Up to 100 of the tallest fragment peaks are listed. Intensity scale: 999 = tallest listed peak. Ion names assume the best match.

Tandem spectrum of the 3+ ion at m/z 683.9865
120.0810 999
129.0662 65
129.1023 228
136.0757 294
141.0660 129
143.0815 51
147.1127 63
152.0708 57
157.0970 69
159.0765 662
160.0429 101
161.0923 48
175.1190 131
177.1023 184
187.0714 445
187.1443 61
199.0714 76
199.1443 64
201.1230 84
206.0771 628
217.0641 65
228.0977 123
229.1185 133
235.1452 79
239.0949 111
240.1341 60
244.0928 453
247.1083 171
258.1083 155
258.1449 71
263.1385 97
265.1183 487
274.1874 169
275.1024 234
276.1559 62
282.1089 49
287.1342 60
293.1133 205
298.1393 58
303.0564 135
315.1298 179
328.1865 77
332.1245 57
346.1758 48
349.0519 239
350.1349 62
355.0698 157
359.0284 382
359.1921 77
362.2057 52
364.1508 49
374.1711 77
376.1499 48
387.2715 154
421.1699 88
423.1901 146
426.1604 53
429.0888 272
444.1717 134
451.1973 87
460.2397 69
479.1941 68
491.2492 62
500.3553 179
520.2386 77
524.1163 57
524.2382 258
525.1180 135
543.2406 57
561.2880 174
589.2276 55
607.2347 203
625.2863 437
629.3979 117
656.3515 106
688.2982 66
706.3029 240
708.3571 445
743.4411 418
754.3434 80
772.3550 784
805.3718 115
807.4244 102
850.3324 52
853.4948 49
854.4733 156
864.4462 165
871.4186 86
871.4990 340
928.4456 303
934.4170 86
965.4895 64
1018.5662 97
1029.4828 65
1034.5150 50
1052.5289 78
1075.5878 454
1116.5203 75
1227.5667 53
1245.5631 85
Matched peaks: 147.11 is y1 +K | 276.16 is y2 +E | 423.19 is y3 +M[+15.9949] | 524.24 is y4 +T | 625.29 is y5 +T | 772.36 is y6 +F | 871.42 is y7 +V | 928.45 is y8 +G | 1029.48 is y9 +T | 1116.52 is y10 +S | 1245.56 is y11 +E | 187.07 is b2 +DA | 244.09 is b3 +G | 315.13 is b4 +A | 444.17 is b5 +E | 607.23 is b6 +Y | 706.30 is b7 +V | 805.37 is b8 +V | 934.42 is b9 +E | 129.10 is y1-H2O | 258.14 is y2-H2O | 359.19 is y3-CH4SO | 460.24 is y4-CH4SO | 561.29 is y5-CH4SO | 708.36 is y6-CH4SO | 754.34 is y6-H2O | 807.42 is y7-CH4SO | 864.45 is y8-CH4SO | 965.49 is y9-CH4SO | 1052.53 is y10-CH4SO | 1227.57 is y11-H2O | 426.16 is b5-H2O | 589.23 is b6-H2O | 688.30 is b7-H2O | 159.08 is a2 | 287.13 is a4 | 258.11 is internal GAE | 328.19 is internal VVE | 332.12 is internal TTM[+15.9949]-H2O | 350.13 is internal TTM[+15.9949] | 362.21 is internal YVV | 364.15 is internal AEY | 421.17 is internal GAEY | 491.25 is internal EYVV | 120.08 is imm(F) | 136.08 is imm(Y)
Call: DAGAEYVVESTGVFTTM[+15.9949]EK 0.99
PTMs: oxidation on M17 | Elemental formula: C88H136N20O34S | Theoretical neutral mass: 2048.9249 Da | Cleavages seen: 17 of 18 | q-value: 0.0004 | Source protein: Glyceraldehyde-3-phosphate dehydrogenase (GAPDH, P04406) | Position in protein: 89-107 | Taxon: Homo sapiens | Termini: one end was not made by the enzyme | Order not shown by the fragments: D1-A2

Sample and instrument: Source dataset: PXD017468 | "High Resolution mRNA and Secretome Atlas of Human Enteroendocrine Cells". The sample was taken from Homo sapiens. The sample: material: organoid conditioned medium; treatment: forskolin; dose: 10 µM; time: 24 h secretion after 5 days differentiation; extract: 10 kDa filtrate, endogenous peptides. The proteins were cleaved with trypsin. Spectra from Q Exactive HF, fragmentation method HCD.